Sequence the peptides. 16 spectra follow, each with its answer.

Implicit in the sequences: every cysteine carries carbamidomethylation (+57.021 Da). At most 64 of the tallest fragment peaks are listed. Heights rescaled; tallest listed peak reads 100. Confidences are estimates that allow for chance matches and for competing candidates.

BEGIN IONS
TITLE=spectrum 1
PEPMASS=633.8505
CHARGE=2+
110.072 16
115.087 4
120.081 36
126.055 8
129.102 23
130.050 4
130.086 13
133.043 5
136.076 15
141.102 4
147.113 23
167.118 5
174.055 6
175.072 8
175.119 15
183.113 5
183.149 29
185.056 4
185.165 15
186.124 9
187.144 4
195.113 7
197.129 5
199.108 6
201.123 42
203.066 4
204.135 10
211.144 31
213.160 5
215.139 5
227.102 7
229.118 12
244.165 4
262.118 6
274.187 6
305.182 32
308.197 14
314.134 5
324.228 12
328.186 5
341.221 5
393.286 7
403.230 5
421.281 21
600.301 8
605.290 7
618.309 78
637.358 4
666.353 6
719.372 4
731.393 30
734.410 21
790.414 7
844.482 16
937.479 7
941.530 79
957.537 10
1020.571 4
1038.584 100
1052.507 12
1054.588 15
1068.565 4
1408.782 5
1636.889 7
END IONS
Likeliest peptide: DLPPLLPTDTGK
Certainty: very high
Also possible: none in contention
Matched intensity: 66%
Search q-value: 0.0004
Ion assignments: 1038.584 = y10, 941.530 = y9, 618.309 = y6, 201.123 = a2, 305.182 = y3, 211.144 = internal LP, 731.393 = y7, 183.149 = internal LP-CO, 129.102 = y1-H2O, 147.113 = y1, 421.281 = internal LPPL, 844.482 = y8, 308.197 = internal LPP, 130.086 = y1-NH3, 229.118 = b2, 324.228 = internal PLL, 204.135 = y2, 186.124 = y2-H2O, 600.301 = y6-H2O, 195.113 = internal PP, 199.108 = internal PT, 167.118 = internal PP-CO, 314.134 = internal PTD, 637.358 = internal PLLPTD, 1020.571 = y10-H2O

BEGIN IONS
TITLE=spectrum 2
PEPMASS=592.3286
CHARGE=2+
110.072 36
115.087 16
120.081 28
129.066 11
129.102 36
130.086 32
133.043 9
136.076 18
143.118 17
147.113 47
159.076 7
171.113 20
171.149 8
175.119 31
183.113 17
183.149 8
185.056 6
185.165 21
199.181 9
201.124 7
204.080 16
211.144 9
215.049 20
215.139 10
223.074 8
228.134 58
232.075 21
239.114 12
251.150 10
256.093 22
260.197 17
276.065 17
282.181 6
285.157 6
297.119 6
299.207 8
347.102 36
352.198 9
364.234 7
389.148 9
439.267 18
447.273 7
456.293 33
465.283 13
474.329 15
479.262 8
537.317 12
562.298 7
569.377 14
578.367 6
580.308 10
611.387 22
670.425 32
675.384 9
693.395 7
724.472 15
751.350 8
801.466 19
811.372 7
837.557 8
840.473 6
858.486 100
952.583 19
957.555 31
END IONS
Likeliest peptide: ACDLLHTLLK
Certainty: very high
Also possible: none in contention
Matched intensity: 34%
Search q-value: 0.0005
Ion assignments: 147.113 = y1, 110.072 = Imm-H, 129.102 = y1-H2O, 347.102 = b3, 130.086 = y1-NH3, 611.387 = y5, 232.075 = b2, 952.583 = y8, 260.197 = y2, 204.080 = a2, 474.329 = y4, 724.472 = y6, 465.283 = internal LLHT, 352.198 = internal LHT, 133.043 = Imm-C(cam), 389.148 = internal CDL, 837.557 = y7, 479.262 = internal DLLH, 811.372 = b7, 364.234 = internal LLH

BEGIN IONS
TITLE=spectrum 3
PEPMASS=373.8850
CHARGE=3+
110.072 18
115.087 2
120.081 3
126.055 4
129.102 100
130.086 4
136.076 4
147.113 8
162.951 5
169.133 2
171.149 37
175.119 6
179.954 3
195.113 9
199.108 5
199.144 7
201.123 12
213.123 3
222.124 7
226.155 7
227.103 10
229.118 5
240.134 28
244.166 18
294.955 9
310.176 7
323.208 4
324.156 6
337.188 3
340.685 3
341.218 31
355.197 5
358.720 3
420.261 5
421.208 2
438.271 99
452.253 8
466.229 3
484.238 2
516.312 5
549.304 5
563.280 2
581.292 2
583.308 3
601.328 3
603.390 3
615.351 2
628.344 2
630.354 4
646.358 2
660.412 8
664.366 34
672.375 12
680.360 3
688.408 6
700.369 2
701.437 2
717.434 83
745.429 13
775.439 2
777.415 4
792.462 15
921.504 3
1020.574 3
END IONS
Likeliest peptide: VVEKPEPPPK
Certainty: very high
Also possible: none in contention
Matched intensity: 58%
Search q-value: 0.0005
Ion assignments: 129.102 = y1-H2O, 438.271 = y4, 171.149 = a2, 664.366 = y6, 341.218 = y3, 244.166 = y2, 792.462 = y7, 452.253 = y8-H2O(2+), 147.113 = y1, 310.176 = b3-H2O, 199.144 = b2, 226.155 = y2-H2O, 324.156 = internal PEP, 420.261 = y4-H2O, 355.197 = internal EKP, 549.304 = y5-H2O, 130.086 = y1-NH3, 323.208 = y3-H2O, 337.188 = internal EKP-H2O, 921.504 = y8, 1020.574 = y9, 775.439 = y7-NH3, 421.208 = internal PEPP, 646.358 = y6-H2O, 484.238 = internal EKPE

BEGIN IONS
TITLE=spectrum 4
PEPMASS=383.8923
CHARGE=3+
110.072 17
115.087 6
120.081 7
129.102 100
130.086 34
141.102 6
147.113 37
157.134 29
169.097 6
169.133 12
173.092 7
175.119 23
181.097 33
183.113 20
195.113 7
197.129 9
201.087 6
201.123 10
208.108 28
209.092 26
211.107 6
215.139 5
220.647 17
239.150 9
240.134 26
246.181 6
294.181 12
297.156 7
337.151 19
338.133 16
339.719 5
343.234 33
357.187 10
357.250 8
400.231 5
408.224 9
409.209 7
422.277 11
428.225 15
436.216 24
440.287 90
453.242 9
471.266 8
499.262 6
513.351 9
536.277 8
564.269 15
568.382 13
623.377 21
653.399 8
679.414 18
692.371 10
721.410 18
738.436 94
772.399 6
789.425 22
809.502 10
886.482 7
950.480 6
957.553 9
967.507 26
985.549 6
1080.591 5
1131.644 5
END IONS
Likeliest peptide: QPEVQKPPVK
Certainty: very high
Also possible: none in contention
Matched intensity: 48%
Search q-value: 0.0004
Ion assignments: 129.102 = y1-H2O, 440.287 = y4, 147.113 = y1, 130.086 = y1-NH3, 343.234 = y3, 208.108 = b2-H2O, 209.092 = b2-NH3, 436.216 = b4-H2O, 789.425 = b7-H2O, 337.151 = b3-H2O, 679.414 = y6-NH3, 220.647 = y4(2+), 338.133 = b3-NH3, 568.382 = y5, 294.181 = internal PPV, 422.277 = y4-H2O, 692.371 = b6-H2O, 886.482 = b8-H2O, 246.181 = y2, 985.549 = b9-H2O

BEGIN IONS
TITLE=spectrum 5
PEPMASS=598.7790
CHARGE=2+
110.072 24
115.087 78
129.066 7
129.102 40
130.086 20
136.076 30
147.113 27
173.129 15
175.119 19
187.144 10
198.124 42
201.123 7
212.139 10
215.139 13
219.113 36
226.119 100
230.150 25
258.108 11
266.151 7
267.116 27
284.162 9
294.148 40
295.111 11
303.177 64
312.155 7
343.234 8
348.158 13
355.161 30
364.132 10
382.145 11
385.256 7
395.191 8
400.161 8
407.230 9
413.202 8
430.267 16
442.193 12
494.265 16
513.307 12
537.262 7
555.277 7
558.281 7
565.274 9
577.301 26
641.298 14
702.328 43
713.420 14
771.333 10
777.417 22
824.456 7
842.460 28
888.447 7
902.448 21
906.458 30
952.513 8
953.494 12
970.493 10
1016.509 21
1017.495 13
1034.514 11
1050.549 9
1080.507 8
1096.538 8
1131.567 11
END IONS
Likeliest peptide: YMSIHFDQR
Certainty: very high
Also possible: none in contention
Matched intensity: 23%
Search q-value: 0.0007
Ion assignments: 303.177 = y2, 702.328 = y5, 136.076 = Imm-Y, 267.116 = a2, 110.072 = Imm-H, 902.448 = y7, 175.119 = y1, 382.145 = b3, 295.111 = b2, 364.132 = b3-H2O, 565.274 = y4, 400.161 = internal HFD

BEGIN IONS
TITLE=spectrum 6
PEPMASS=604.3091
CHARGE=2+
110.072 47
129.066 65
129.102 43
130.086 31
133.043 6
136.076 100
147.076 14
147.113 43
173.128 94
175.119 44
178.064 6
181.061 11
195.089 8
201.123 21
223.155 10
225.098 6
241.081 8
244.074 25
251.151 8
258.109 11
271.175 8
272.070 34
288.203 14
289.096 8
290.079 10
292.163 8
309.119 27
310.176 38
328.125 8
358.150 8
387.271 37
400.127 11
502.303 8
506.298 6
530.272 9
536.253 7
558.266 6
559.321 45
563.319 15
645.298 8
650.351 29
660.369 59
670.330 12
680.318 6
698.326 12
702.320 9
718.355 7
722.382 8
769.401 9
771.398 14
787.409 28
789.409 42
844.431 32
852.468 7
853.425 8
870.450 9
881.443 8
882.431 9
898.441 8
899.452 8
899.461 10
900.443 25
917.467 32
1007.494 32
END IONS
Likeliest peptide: SLYGHSGPVYK
Certainty: very high
Also possible: none in contention
Matched intensity: 49%
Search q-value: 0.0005
Ion assignments: 136.076 = Imm-Y, 173.128 = a2, 110.072 = Imm-H, 147.113 = y1, 129.102 = y1-H2O, 310.176 = y2, 1007.494 = y9, 844.431 = y8, 130.086 = y1-NH3, 650.351 = y6, 787.409 = y7, 201.123 = b2, 563.319 = y5, 769.401 = y7-H2O, 702.320 = b7, 870.450 = a9, 530.272 = a5, 899.452 = b9 M+1, 358.150 = internal YGH, 898.441 = b9, 195.089 = internal GH, 292.163 = y2-H2O, 645.298 = b6, 506.298 = y4, 225.098 = internal HS, 558.266 = b5

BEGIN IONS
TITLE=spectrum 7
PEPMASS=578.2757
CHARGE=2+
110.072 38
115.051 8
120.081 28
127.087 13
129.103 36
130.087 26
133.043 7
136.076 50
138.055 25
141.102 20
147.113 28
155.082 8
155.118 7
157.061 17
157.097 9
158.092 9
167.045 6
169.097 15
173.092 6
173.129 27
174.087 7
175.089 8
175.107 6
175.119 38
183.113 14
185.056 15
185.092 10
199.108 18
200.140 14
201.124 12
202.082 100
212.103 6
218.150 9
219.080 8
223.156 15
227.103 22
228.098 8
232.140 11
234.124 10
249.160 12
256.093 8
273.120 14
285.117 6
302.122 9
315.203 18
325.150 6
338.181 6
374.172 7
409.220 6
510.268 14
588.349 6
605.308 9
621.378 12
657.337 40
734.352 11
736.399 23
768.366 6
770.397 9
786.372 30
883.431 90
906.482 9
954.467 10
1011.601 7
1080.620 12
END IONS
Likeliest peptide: SNAPEFTAYR
Certainty: very high
Also possible: none in contention
Matched intensity: 52%
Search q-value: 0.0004
Ion assignments: 202.082 = b2, 883.431 = y7, 136.076 = Imm-Y, 657.337 = y5, 175.119 = y1, 786.372 = y6, 120.081 = Imm-F, 227.103 = internal PE, 141.102 = internal AP-CO, 199.108 = internal PE-CO, 185.056 = b2-NH3, 169.097 = internal AP, 510.268 = y4, 273.120 = b3, 954.467 = y8, 158.092 = y1-NH3, 155.082 = internal TA-H2O, 256.093 = b3-NH3, 374.172 = internal PEF, 174.087 = a2, 768.366 = y6-H2O, 173.092 = internal TA, 409.220 = y3, 338.181 = y2

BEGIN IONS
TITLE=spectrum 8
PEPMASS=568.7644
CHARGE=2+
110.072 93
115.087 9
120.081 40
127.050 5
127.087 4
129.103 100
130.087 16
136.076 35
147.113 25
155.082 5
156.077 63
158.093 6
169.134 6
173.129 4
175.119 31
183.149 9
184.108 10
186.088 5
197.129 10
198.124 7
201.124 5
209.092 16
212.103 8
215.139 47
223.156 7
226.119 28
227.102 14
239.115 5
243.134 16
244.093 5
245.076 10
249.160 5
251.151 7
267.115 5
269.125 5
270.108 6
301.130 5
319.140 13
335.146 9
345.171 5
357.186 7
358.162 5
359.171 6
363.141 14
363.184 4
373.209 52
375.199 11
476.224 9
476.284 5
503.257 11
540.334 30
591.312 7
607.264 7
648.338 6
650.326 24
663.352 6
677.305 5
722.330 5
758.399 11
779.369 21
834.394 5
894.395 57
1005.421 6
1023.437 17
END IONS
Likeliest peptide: LEDEFQAER
Certainty: very high
Also possible: none in contention
Matched intensity: 29%
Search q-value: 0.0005
Ion assignments: 894.395 = y7, 215.139 = a2, 120.081 = Imm-F, 175.119 = y1, 650.326 = y5, 779.369 = y6, 1023.437 = y8, 243.134 = b2, 375.199 = y3, 503.257 = y4, 357.186 = y3-H2O, 1005.421 = y8-H2O, 158.093 = y1-NH3, 358.162 = b3

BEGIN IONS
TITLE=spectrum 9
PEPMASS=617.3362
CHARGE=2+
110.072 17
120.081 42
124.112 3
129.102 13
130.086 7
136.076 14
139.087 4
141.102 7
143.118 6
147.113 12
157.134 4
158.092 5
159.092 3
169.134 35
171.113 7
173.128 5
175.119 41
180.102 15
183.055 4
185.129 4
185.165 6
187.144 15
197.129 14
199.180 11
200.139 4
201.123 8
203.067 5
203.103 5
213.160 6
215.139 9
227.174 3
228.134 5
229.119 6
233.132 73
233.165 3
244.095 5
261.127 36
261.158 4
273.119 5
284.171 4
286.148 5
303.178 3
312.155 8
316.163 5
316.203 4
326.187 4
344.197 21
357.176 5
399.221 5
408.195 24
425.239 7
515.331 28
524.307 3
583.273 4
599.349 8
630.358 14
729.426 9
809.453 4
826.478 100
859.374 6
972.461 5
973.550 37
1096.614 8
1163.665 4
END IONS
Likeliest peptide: M[+15.9949]IFPVDLVQR
Certainty: very high
Also possible: none in contention
Matched intensity: 65%
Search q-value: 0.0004
Ion assignments: 826.478 = y7, 233.132 = a2, 120.081 = Imm-F, 175.119 = y1, 973.550 = y8, 261.127 = b2, 515.331 = y4, 408.195 = b3, 344.197 = b3-CH4SO, 630.358 = y5, 197.129 = b2-CH4SO, 729.426 = y6, 201.123 = internal DL-CO, 312.155 = internal PVD, 425.239 = internal PVDL, 185.165 = internal LV-CO, 213.160 = internal LV, 229.119 = internal DL, 158.092 = y1-NH3, 228.134 = internal VQ, 286.148 = y2-NH3, 261.158 = internal IF, 809.453 = y7-NH3, 200.139 = internal VQ-CO, 233.165 = internal IF-CO, 524.307 = internal PVDLV, 303.178 = y2

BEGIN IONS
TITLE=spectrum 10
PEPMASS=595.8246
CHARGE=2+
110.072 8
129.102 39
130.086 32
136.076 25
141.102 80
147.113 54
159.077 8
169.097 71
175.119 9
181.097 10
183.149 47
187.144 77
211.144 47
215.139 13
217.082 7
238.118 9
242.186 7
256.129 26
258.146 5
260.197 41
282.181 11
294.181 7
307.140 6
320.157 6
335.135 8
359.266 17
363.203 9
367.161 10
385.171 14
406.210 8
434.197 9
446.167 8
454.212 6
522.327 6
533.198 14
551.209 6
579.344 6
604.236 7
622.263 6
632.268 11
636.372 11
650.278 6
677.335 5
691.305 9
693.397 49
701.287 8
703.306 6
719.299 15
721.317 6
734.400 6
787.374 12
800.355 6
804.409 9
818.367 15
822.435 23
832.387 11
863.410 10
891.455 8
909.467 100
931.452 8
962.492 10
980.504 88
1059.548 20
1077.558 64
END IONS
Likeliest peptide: LPASEGGGYVLK
Certainty: very high
Also possible: none in contention
Matched intensity: 73%
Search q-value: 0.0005
Ion assignments: 909.467 = y9, 980.504 = y10, 141.102 = internal PA-CO, 169.097 = internal PA, 1077.558 = y11, 147.113 = y1, 693.397 = y7, 211.144 = b2, 183.149 = a2, 260.197 = y2, 129.102 = y1-H2O, 130.086 = y1-NH3, 256.129 = internal PAS, 136.076 = Imm-Y, 822.435 = y8, 1059.548 = y11-H2O, 359.266 = y3, 385.171 = internal PASE, 282.181 = b3, 636.372 = y6, 832.387 = b9, 962.492 = y10-H2O, 238.118 = internal PAS-H2O, 931.452 = b10, 891.455 = y9-H2O, 335.135 = internal GGGY, 159.077 = internal AS, 242.186 = y2-H2O, 217.082 = internal SE, 579.344 = y5, 522.327 = y4

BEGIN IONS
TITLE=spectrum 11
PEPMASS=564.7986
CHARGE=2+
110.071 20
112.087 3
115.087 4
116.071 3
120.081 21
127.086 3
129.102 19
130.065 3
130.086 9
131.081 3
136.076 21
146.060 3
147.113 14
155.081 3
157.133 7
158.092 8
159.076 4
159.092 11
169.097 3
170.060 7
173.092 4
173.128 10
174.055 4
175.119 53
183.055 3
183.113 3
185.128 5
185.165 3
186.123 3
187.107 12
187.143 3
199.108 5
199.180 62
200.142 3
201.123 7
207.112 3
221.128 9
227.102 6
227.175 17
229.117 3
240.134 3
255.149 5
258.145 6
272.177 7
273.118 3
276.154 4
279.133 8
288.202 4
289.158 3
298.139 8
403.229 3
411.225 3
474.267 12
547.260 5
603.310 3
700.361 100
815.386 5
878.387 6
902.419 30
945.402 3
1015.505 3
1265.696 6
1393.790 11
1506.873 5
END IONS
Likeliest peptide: LLSDPEALDR
Certainty: very high
Also possible: none in contention
Matched intensity: 56%
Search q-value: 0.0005
Ion assignments: 700.361 = y6, 199.180 = a2, 175.119 = y1, 902.419 = y8, 227.175 = b2, 474.267 = y4, 173.128 = internal LS-CO, 158.092 = y1-NH3, 298.139 = internal PEA, 201.123 = internal LS, 157.133 = internal AL-CO, 227.102 = internal PE, 199.108 = internal PE-CO, 185.128 = internal AL, 815.386 = y7, 603.310 = y5, 273.118 = y2-NH3, 112.087 = Imm-R-NH3, 229.117 = internal LD, 411.225 = b4-H2O, 183.113 = internal LS-H2O, 403.229 = y3, 1015.505 = y9

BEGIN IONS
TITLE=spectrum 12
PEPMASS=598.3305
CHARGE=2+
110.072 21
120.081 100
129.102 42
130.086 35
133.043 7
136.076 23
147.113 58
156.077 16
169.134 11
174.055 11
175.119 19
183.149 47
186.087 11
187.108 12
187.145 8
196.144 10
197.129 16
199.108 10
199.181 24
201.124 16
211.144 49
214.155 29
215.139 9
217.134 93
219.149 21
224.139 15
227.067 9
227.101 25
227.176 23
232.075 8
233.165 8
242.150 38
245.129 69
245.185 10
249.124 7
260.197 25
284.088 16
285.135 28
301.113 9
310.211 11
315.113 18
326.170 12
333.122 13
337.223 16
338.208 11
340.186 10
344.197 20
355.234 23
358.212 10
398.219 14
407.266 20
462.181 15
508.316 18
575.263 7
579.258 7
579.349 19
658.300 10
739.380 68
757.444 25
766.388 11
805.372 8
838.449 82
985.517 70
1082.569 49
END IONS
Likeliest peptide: LPFVCATFLK
Certainty: very high
Also possible: none in contention
Matched intensity: 60%
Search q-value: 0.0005
Ion assignments: 120.081 = Imm-F, 217.134 = internal PF-CO, 838.449 = y7, 985.517 = y8, 245.129 = internal PF, 739.380 = y6, 147.113 = y1, 1082.569 = y9, 211.144 = b2, 183.149 = a2, 129.102 = y1-H2O, 130.086 = y1-NH3, 260.197 = y2, 344.197 = internal PFV, 407.266 = y3, 579.349 = y5, 315.113 = internal CAT-H2O, 508.316 = y4, 333.122 = internal CAT, 358.212 = b3, 232.075 = internal CA, 249.124 = internal TF, 575.263 = internal PFVCA, 133.043 = Imm-C(cam)

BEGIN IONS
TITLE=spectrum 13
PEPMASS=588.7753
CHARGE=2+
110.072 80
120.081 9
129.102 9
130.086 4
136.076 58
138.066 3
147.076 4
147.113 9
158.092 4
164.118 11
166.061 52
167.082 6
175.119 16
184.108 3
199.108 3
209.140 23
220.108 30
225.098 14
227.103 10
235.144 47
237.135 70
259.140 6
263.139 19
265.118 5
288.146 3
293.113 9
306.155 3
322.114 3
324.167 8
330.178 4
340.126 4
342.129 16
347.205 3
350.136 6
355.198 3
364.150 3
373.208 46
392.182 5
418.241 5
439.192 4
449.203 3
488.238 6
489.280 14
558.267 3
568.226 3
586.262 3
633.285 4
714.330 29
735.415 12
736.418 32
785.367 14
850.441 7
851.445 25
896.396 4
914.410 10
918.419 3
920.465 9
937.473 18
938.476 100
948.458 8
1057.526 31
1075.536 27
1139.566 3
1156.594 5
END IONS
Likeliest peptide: VYEAPEDPEK
Certainty: very high
Also possible: none in contention
Matched intensity: 29%
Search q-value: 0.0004
Ion assignments: 136.076 = Imm-Y, 235.144 = a2, 373.208 = y3, 714.330 = y6, 263.139 = b2, 342.129 = internal PED, 785.367 = y7, 914.410 = y8, 129.102 = y1-H2O, 147.113 = y1, 488.238 = y4, 392.182 = b3, 896.396 = y8-H2O, 130.086 = y1-NH3, 568.226 = internal PEDPE, 364.150 = internal YEA, 355.198 = y3-H2O

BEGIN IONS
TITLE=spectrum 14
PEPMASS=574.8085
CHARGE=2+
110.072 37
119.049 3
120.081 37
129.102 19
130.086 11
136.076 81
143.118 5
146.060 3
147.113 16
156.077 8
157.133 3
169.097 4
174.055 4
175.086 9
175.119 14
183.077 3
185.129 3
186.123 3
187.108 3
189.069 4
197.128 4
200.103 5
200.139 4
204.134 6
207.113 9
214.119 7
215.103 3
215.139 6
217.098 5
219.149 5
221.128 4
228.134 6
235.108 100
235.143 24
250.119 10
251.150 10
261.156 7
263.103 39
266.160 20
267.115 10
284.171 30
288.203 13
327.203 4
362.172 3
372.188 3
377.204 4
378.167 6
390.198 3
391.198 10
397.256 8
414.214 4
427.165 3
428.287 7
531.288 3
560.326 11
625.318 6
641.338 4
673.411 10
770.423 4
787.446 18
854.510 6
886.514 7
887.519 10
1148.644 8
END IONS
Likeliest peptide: DFVNLYLHK
Certainty: very high
Also possible: none in contention
Matched intensity: 65%
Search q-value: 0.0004
Ion assignments: 235.108 = a2, 136.076 = Imm-Y, 263.103 = b2, 120.081 = Imm-F, 110.072 = Imm-H, 284.171 = y2, 266.160 = y2-H2O, 129.102 = y1-H2O, 787.446 = y6, 147.113 = y1, 130.086 = y1-NH3, 391.198 = internal NLY, 251.150 = internal LH, 397.256 = y3, 886.514 = y7, 214.119 = internal VN, 228.134 = internal NL, 770.423 = y6-NH3, 414.214 = internal YLH, 200.139 = internal NL-CO, 327.203 = internal VNL, 362.172 = b3, 186.123 = internal VN-CO

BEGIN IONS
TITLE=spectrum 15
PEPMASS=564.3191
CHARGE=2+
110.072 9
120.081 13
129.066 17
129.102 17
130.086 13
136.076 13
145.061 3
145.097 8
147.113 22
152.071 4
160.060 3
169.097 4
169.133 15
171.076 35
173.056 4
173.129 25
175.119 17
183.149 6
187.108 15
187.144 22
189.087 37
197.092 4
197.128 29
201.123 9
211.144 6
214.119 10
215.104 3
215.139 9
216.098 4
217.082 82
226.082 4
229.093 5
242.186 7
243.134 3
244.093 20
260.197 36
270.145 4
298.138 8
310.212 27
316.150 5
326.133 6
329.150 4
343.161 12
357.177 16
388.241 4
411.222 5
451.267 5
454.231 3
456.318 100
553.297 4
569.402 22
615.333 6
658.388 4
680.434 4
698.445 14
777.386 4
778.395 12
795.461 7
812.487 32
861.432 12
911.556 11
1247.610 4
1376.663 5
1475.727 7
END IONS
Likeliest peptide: TDVNELPVLK
Certainty: very high
Also possible: none in contention
Matched intensity: 68%
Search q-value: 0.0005
Ion assignments: 456.318 = y4, 217.082 = b2, 189.087 = a2, 260.197 = y2, 812.487 = y7, 197.128 = internal PV, 310.212 = internal LPV, 147.113 = y1, 569.402 = y5, 244.093 = internal NE, 129.102 = y1-H2O, 357.177 = internal NEL, 187.108 = internal DV-CO, 169.133 = internal PV-CO, 698.445 = y6, 130.086 = y1-NH3, 343.161 = internal VNE, 911.556 = y8, 214.119 = internal VN, 215.139 = internal EL-CO, 298.138 = b3-H2O, 795.461 = y7-NH3, 242.186 = y2-H2O, 211.144 = internal LP, 183.149 = internal LP-CO, 316.150 = b3, 680.434 = y6-H2O, 226.082 = internal NE-H2O, 216.098 = internal NE-CO, 454.231 = internal NELP, 243.134 = internal EL, 215.104 = internal DV

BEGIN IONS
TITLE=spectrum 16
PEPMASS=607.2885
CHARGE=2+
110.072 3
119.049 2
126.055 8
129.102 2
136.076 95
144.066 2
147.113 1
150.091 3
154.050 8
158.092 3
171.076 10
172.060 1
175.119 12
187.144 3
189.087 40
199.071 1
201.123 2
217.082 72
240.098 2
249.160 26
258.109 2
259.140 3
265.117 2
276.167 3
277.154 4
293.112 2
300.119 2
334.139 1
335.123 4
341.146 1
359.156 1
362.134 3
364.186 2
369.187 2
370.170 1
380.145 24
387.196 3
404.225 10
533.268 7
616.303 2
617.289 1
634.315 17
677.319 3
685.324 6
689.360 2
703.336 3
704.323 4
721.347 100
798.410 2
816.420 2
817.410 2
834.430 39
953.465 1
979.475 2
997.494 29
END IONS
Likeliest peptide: SEYISTEQTR
Certainty: very high
Also possible: none in contention
Matched intensity: 89%
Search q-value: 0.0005
Ion assignments: 721.347 = y6, 136.076 = Imm-Y, 217.082 = b2, 189.087 = a2, 834.430 = y7, 997.494 = y8, 249.160 = internal YI-CO, 380.145 = b3, 634.315 = y5, 175.119 = y1, 404.225 = y3, 533.268 = y4, 277.154 = internal YI, 704.323 = y6-NH3, 276.167 = y2, 703.336 = y6-H2O, 387.196 = y3-NH3, 259.140 = y2-NH3, 158.092 = y1-NH3, 362.134 = b3-H2O, 979.475 = y8-H2O, 265.117 = internal EY-CO, 201.123 = internal IS, 816.420 = y7-H2O, 258.109 = internal EQ, 817.410 = y7-NH3, 364.186 = internal YIS, 240.098 = internal EQ-H2O, 616.303 = y5-H2O, 293.112 = internal EY, 199.071 = b2-H2O, 341.146 = internal TEQ-H2O, 617.289 = y5-NH3, 359.156 = internal TEQ

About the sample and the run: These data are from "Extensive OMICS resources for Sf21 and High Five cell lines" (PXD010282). Species in the dataset: Spodoptera frugiperda and Trichoplusia ni. Enzyme: trypsin. These are deconvoluted peaks, so an ion of higher charge, the precursor included, can appear at its 1+ m/z.